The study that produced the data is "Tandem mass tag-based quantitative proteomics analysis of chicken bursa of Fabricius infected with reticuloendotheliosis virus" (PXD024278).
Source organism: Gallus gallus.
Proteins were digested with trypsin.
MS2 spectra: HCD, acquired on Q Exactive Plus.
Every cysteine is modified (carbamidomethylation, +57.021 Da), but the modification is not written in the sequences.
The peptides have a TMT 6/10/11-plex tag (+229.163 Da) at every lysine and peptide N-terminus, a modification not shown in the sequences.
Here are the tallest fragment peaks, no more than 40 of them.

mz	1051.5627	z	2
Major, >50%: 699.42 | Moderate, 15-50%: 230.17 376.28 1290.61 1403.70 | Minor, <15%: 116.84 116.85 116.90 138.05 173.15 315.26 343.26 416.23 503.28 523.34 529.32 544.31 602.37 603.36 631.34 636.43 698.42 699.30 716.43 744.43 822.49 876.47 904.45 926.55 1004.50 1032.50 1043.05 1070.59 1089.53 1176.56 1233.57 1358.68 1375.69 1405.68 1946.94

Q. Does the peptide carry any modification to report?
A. None to report.

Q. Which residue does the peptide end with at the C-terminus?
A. K, that is, lysine.

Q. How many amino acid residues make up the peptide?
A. 15 amino acid residues.

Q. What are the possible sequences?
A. LCQLCQGSGGIPPEK
Confidence: 0.99

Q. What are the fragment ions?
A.
230.17 → tag ion
315.26 → a1
343.26 → b1
376.28 → y1
503.28 → b2
602.37 → y3
603.36 → a3
631.34 → b3
699.42 → y4
716.43 → a4
744.43 → b4
904.45 → b5
926.55 → y7
1032.50 → b6
1043.05 → p-NH3^2
1070.59 → y9
1089.53 → b7
1176.56 → b8
1233.57 → b9
1290.61 → b10
1358.68 → y11
1375.69 → a11
1403.70 → b11

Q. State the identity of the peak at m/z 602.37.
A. m/z: 602.37 | Ion: y3 | Description: the last 3 residues (PEK), charge 1+

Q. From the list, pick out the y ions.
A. y1, y3, y4, y7, y9 and y11.